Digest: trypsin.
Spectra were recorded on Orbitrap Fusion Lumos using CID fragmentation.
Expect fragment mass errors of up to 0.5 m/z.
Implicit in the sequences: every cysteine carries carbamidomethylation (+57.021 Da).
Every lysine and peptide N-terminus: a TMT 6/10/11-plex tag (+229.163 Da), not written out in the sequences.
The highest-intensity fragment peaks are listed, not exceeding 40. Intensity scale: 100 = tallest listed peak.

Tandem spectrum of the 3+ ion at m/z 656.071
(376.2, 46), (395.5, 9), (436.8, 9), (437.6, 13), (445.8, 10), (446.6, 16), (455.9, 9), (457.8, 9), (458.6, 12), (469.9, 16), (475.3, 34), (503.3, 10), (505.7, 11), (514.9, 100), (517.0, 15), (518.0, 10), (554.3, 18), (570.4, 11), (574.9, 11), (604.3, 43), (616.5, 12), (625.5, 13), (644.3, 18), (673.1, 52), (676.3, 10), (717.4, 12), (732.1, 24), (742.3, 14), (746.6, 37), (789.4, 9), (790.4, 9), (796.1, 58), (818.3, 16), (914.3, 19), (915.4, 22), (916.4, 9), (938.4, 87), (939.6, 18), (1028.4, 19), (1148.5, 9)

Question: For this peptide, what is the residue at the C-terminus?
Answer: Lysine (K)

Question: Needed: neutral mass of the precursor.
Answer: With 1.00728 as the proton mass, (m/z − 1.00728) × 3 = 1965.191 Da.

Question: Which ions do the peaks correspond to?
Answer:
514.9 → y7 2+
938.4 → b8
796.1 → b14 2+
673.1 → b12-H2O 2+
376.2 → y1
604.3 → y3
746.6 → b13 2+
475.3 → y2
469.9 → b8 2+
818.3 → y5
742.3 → b6
625.5 → b11 2+
717.4 → y4
616.5 → b11-H2O 2+
574.9 → b10 2+
505.7 → y7-H2O 2+
1148.5 → b10

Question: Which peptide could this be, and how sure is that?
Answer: GAIVDGPVPITIEVK - 99%